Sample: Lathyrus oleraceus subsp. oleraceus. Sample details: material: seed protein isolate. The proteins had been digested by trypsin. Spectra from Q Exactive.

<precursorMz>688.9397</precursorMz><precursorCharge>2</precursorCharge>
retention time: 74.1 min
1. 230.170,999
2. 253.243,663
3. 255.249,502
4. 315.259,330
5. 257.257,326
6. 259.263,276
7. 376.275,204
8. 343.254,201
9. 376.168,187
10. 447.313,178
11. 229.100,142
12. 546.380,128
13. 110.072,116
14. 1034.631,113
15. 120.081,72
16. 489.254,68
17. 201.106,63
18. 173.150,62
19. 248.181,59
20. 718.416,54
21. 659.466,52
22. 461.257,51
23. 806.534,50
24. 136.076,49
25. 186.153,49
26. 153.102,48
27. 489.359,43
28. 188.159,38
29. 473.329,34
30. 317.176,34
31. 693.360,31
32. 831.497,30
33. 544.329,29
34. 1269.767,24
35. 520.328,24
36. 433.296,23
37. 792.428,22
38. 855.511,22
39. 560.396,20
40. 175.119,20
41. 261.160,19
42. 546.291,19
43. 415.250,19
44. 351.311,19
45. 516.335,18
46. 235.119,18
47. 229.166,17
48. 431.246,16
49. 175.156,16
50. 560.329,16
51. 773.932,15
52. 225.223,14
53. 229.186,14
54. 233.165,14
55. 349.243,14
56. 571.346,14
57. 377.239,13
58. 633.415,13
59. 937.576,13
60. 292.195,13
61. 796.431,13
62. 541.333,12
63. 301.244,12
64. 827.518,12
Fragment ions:
120.081: imm(F)
230.170: intact tag
315.259: a1
343.254: b1
376.168: internal PMF
376.275: y1
447.313: y2
489.254: internal PMFI
546.380: y3
571.346: b3
659.466: y4
718.416: b4
806.534: y5
831.497: b5
937.576: y6
1034.631: y7
Peptide: (+229.16)-IPMFIVAK(+229.16) (99%)
Formula: C61[13C]8H115N11[15N]2O13S
Intensity explained: 46%
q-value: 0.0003
Organism: Pisum sativum
Measured neutral mass: 1375.865 Da
Order not fixed by the main ion series: none
Looks chimeric with: (+229.16)-NAMFVPHYNLNANSIIYALK(+229.16) [z=4] - b2 415.250, y2 489.359, b3 546.291, y3 560.396, b4 693.360, b5 792.428